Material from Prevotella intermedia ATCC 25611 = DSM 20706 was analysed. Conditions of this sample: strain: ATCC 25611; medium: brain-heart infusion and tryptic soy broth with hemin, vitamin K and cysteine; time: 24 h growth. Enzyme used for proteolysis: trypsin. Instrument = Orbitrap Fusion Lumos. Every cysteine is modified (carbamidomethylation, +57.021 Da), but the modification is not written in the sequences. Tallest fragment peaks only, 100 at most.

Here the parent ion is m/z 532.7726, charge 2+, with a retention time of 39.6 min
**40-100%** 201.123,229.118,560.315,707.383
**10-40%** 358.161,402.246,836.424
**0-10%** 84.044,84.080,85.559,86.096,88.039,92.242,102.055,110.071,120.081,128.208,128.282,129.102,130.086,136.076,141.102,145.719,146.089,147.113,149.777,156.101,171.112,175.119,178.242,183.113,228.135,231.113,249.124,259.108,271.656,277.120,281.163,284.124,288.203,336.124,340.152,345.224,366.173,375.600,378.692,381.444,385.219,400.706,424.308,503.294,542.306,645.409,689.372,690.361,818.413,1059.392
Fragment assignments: 201.123 -> a2 | 707.383 -> y7 | 560.315 -> y6 | 229.118 -> b2 | 836.424 -> y8 | 402.246 -> y4 | 358.161 -> b3 | 86.096 -> Imm-L/I | 120.081 -> Imm-F | 175.119 -> y1 | 818.413 -> y8-18 | 503.294 -> y5 | 102.055 -> Imm-E | 249.124 -> int. EF-28 | 689.372 -> y7-18 | 542.306 -> y6-18 | 288.203 -> y2 | 259.108 -> int. EF-18 | 345.224 -> y3 | 385.219 -> y4-17 | 271.656 -> y6-18^2 | 690.361 -> y7-17 | 277.120 -> int. EF | 84.044 -> Imm-E-18 | 88.039 -> a1 | 340.152 -> b3-18 | 171.112 -> int. GL | 228.135 -> int. GGL
Putative peptide: DLEFGTGGLR (prob. 99%)
Molecular formula: C46H73N13O16
Matched intensity: 85%
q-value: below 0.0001
Observed mass: 1063.531 Da
Stretches of unproven order: D1-L2